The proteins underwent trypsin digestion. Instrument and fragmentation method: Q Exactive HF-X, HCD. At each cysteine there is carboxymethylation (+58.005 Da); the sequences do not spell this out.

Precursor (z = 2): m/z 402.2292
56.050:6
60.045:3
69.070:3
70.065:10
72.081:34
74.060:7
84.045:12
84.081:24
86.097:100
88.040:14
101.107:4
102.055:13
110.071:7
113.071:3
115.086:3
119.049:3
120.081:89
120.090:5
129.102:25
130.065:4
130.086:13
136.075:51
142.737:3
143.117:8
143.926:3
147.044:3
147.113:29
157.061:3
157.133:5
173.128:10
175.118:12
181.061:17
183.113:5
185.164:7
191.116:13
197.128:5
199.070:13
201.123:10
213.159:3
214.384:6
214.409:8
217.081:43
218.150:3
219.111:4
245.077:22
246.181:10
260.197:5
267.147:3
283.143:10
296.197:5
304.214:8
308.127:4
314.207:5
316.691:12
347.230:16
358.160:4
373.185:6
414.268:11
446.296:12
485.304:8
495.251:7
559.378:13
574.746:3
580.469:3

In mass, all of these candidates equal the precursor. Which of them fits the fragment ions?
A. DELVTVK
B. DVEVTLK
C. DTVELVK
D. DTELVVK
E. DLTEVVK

A
Totals of matched b and y ions: 7 for A, 2 for B, 3 for C, 3 for D and 2 for E.

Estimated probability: 98%
What each peak is:
ion	m/z
immonium L/I	86.097
a2	217.081
immonium V	72.081
y1	147.113
y1-H2O	129.102
immonium K-NH3	84.081
b2	245.077
y3	347.230
a1	88.040
immonium E	102.055
y5	559.378
y1-NH3	130.086
immonium E-H2O	84.045
y4	446.296
y2	246.181
immonium T	74.060
internal LVT	314.207
internal LVT-H2O	296.197
b3	358.160
immonium K	101.107